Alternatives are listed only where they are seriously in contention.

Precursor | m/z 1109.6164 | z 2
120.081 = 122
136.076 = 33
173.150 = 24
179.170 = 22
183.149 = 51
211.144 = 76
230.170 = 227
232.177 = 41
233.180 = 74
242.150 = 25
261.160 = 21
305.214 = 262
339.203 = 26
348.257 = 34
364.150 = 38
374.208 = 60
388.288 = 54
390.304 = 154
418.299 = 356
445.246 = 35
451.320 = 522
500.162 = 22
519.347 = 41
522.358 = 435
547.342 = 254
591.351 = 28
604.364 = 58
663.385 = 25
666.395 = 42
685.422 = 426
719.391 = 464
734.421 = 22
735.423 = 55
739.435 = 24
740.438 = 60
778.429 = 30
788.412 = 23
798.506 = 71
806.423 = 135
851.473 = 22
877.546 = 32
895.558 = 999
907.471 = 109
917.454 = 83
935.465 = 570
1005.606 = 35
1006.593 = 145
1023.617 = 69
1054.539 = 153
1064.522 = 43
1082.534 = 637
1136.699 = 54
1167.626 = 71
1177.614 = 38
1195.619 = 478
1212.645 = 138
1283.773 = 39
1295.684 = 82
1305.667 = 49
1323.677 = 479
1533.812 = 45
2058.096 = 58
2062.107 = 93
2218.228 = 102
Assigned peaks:
mz,ion
451.32,y1+ +K[TMTpro]
522.36,y2+ +A
685.42,y3+ +Y
798.51,y4+ +L
895.56,y5+ +P
1023.62,y6+ +Q
1136.70,y7+ +L
1283.77,y8+ +F
418.30,b1+ +[TMTpro]-L
547.34,b2+ +E
604.36,b3+ +G
719.39,b4+ +D
806.42,b5+ +S
935.47,b6+ +E
1082.53,b7+ +F
1195.62,b8+ +L
1323.68,b9+ +Q
1533.81,b11+ +PL
1006.59,y6-NH3+
788.41,b5-H2O+
917.45,b6-H2O+
1064.52,b7-H2O+
1177.61,b8-H2O+
1305.67,b9-H2O+
390.30,a1+
519.35,a2+
778.43,a5+
907.47,a6+
1054.54,a7+
1167.63,a8+
1295.68,a9+
2218.23,precursor+
183.15,internal-PL-CO
211.14,internal-PL
242.15,internal-LQ
261.16,internal-FL
339.20,internal-LQP
364.15,internal-SEF
374.21,internal-PLY
445.25,internal-PLYA
120.08,immonium F
136.08,immonium Y
305.21,tag ion
Candidate: [TMTpro]-LEGDSEFLQPLYAK[TMTpro]
Probability: 99%
Mods: a TMTpro tag on the N-terminus and a TMTpro tag on K14
Chemical formula: C90[13C]14H162N18[15N]4O30
Calculated monoisotopic mass: 2217.2178 Da
Precursor error: +0.2 ppm
Matched intensity: 88%
Bond coverage: 13 of 13

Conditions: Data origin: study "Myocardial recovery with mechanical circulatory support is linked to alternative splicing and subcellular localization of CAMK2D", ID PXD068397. The sample was sourced from Homo sapiens. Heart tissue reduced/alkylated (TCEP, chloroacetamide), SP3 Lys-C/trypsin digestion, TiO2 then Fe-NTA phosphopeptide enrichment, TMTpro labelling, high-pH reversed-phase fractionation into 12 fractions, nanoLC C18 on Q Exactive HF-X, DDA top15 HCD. The peptides come from proteins digested with trypsin. Mass spectrometer: Q Exactive HF-X. The peak lists were processed by MaxQuant, which moves fragments of known charge to their 1+ m/z.